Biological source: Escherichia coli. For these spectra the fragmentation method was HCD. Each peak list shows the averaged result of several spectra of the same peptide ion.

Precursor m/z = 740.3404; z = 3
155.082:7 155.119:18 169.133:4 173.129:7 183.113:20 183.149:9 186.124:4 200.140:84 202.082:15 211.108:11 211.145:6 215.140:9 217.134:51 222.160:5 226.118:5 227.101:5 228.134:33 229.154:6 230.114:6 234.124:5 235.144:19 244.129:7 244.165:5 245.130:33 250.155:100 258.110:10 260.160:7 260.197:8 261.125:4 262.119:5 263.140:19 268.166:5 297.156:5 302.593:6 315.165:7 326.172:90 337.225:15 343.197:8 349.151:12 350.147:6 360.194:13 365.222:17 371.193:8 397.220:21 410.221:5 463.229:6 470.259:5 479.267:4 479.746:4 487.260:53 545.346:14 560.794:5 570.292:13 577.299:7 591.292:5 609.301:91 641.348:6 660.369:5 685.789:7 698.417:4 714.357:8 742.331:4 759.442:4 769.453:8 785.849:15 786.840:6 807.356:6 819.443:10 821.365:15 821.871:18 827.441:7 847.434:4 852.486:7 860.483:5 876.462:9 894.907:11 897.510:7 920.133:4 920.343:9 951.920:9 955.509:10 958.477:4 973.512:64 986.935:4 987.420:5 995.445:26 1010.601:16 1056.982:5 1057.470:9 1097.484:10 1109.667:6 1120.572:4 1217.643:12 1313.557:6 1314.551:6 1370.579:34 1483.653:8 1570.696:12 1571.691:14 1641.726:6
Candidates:
1) NLSNFASLGSQC(+57.02)T(+79.96)VDRELK - 0.90
Modifications: carbamidomethylation on C12 and sulfation on T13; Elemental formula: C89H147N27O35S2; Calculated mass: 2217.9994 Da; Backbone bonds with an ion: 8 of 18; Stretches of unproven order: N1-L2, N4-A6, S7-L8, G9-T13, R16-E17, L18-K19
Assignments:
- y2, 260.197
- y4, 545.346
- y5, 660.369
- y6, 759.442
- y13^2, 786.840
- b2, 228.134
- b3, 315.165
- b8, 847.434
- y17-18^2, 987.420
- b2-17, 211.108
- b3-18, 297.156
- a2, 200.140
- a8, 819.443